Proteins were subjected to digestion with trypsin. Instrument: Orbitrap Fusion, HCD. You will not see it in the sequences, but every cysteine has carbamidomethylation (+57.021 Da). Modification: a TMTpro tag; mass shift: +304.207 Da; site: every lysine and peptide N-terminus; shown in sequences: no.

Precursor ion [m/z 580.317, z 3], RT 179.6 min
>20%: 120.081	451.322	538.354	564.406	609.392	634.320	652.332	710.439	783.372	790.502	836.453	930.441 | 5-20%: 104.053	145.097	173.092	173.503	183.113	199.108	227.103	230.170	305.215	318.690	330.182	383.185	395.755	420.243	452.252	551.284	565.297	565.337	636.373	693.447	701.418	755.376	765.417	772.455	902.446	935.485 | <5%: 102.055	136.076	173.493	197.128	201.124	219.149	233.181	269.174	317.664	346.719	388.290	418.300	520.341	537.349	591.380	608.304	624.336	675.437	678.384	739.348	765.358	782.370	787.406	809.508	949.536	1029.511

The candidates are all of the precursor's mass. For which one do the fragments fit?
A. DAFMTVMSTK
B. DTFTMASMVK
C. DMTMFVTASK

Answer: C (DMTMFVTASK). The number of matched b and y ions is 2 for A, 2 for B and 11 for C.

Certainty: high, 99%
Peak assignments:
- y(1) +K, 451.32
- y(2) +S, 538.35
- y(3) +A, 609.39
- y(4) +T, 710.44
- y(5) +V, 809.51
- b(1) +D, 420.24
- b(2) +M, 551.28
- b(3) +T, 652.33
- b(4) +M, 783.37
- b(5) +F, 930.44
- b(6) +V, 1029.51
- y(2)-18, 520.34
- y(3)-18, 591.38
- y(4)-18(2+), 346.72
- b(3)-18, 634.32
- b(4)-18, 765.36
- a(3), 624.34
- a(4), 755.38
- a(5), 902.45
- int TA-28, 145.10
- int TA, 173.09
- int VT-18, 183.11
- int VT, 201.12
- Imm-M, 104.05
- Imm-F, 120.08
- intact tag, 305.22
Likely also present: M[+15.9949]IAEAIPELK (3+), giving y(2) 564.41, b(2) 565.34, b(3) 636.37, y(3) 693.45, b(4) 765.42, y(4) 790.50, b(5) 836.45, b(6) 949.54